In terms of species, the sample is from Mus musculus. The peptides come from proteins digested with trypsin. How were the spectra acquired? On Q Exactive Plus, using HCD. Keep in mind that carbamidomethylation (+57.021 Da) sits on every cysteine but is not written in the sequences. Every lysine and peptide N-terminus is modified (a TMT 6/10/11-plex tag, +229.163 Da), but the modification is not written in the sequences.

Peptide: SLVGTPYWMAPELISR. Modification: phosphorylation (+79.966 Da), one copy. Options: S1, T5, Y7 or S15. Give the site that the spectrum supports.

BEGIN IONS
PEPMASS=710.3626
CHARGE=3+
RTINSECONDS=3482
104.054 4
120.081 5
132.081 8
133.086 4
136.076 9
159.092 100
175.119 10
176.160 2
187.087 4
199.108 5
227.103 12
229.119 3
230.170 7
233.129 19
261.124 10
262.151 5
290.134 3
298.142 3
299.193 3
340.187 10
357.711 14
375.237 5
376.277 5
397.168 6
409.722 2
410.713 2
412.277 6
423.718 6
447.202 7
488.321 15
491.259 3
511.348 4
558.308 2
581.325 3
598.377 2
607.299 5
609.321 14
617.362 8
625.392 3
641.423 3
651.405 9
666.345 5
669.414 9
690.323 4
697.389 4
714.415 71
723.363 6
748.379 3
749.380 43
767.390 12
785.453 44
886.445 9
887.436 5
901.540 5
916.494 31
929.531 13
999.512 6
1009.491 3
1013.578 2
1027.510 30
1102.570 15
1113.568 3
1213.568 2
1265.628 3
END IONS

Modified at S1: S[Phospho]LVGTPYWMAPELISR. Putting the modification on S1 matches b1 at 397.168, b3 at 609.321 and b4 at 666.345; putting it on T5 does not. A modification at S1 accounts for b1 at 397.168, b3 at 609.321 and b5 at 767.390, whereas one at Y7 does not. On the basis of y6 at 714.415, y7 at 785.453 and y8 at 916.494, the site that fits is S1, not S15.

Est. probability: 0.99
Annotation:
| m/z | ion |
|---|---|
| 175.12 | y1 |
| 262.15 | y2 |
| 375.24 | y3 |
| 488.32 | y4 |
| 617.36 | y5 |
| 714.42 | y6 |
| 357.71 | y6^2 |
| 785.45 | y7 |
| 916.49 | y8 |
| 1102.57 | y9 |
| 1265.63 | y10 |
| 397.17 | b1 |
| 609.32 | b3 |
| 666.35 | b4 |
| 767.39 | b5 |
| 1027.51 | b7 |
| 697.39 | y6-17 |
| 723.36 | y12-18^2 |
| 412.28 | b2-98 |
| 511.35 | b3-98 |
| 669.41 | b5-98 |
| 749.38 | b5-18 |
| 929.53 | b7-98 |
| 1009.49 | b7-18 |
| 581.33 | a3 |
| 999.51 | a7 |
| 199.11 | int(TP) |
| 227.10 | int(PE) |
| 233.13 | int(PY-28) |
| 261.12 | int(PY) |
| 298.14 | int(APE) |
| 340.19 | int(PEL) |
| 447.20 | int(PYW) |
| 104.05 | imm. M |
| 136.08 | imm. Y |
| 159.09 | imm. W |
| 230.17 | intact tag |